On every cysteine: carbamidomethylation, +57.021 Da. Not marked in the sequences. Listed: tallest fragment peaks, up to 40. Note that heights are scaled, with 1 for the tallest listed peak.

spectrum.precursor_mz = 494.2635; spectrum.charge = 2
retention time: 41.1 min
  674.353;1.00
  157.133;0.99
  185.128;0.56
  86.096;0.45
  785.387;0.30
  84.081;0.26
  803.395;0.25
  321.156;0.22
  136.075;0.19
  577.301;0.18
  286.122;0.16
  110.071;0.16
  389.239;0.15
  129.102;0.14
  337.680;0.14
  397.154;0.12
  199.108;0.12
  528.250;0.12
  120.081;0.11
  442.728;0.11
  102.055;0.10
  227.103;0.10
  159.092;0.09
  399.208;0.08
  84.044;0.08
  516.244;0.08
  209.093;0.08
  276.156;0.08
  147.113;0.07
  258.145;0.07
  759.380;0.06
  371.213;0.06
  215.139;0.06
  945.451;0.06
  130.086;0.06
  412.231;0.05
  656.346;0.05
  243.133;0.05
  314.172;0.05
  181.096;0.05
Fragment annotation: 147.113 y1 | 276.156 y2 | 389.239 y3 | 577.301 y5 | 674.353 y6 | 337.680 y6++ | 803.395 y7 | 185.128 b2 | 314.172 b3 | 129.102 y1-H2O | 130.086 y1-NH3 | 258.145 y2-H2O | 656.346 y6-H2O | 785.387 y7-H2O | 157.133 a2 | 199.108 EP-CO internal | 209.093 EP-H2O internal | 215.139 LE-CO internal | 227.103 EP internal | 243.133 LE internal | 286.122 PGM internal | 399.208 PGML internal | 528.250 PGMLE internal | 84.044 Imm-E-H2O | 84.081 Imm-K-NH3 | 86.096 Imm-L/I | 102.055 Imm-E
What it could be: {"ALEPGMLEK": "confident, 99%"}
Modified residues: none
Elemental formula: C43H74N10O14S
Error: +1.8 ppm
Intensity explained: 81%
Protein: Rhoptry protein, putative (TGME49_315210, S8G2G8)
Taxon: Toxoplasma gondii
Observed mass: 986.512 Da

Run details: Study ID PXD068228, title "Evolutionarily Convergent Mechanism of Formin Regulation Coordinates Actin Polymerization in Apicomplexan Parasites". organism=Toxoplasma gondii ME49. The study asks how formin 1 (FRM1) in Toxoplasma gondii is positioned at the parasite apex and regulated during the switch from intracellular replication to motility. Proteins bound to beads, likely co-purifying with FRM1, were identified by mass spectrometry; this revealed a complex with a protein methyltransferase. Conditions of this sample: strain: ME49; extract: in-gel tryptic digest. The digest was prepared with trypsin. Recorded on Orbitrap Eclipse.